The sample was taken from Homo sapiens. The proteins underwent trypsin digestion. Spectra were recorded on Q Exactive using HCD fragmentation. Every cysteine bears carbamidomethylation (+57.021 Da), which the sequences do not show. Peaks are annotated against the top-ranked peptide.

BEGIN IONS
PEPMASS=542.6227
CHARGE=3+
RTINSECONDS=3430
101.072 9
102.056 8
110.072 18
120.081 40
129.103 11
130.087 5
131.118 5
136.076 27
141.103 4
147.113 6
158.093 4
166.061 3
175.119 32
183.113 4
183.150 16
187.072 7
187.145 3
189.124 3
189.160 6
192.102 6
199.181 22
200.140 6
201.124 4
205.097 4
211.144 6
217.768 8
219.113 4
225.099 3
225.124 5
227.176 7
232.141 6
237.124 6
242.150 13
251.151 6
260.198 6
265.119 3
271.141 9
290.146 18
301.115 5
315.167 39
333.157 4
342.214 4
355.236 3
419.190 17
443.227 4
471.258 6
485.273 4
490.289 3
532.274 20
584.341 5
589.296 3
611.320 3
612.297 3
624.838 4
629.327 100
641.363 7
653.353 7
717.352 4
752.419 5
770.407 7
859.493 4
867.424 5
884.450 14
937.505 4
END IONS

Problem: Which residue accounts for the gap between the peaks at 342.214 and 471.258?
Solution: Difference 129.044, in line with glutamate (E) (residue mass 129.043).

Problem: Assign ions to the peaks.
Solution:
102.056,Imm-E
158.093,y_1-NH3
175.119,y_1
183.150,internal-LP-CO
187.072,internal-GE
211.144,internal-LP
290.146,y_2
301.115,internal-GEN
315.167,y_5^2+
342.214,b_2
419.190,y_3
471.258,b_3
485.273,internal-K[GG]EL
532.274,y_4
584.341,b_4
611.320,y_5-H2O
612.297,y_5-NH3
629.327,y_5
641.363,b_5
770.407,b_6
867.424,b_7-NH3
884.450,b_7

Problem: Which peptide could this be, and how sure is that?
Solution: VK[GG]ELGENLPIEDR
Confidence: 99%
Next best: none close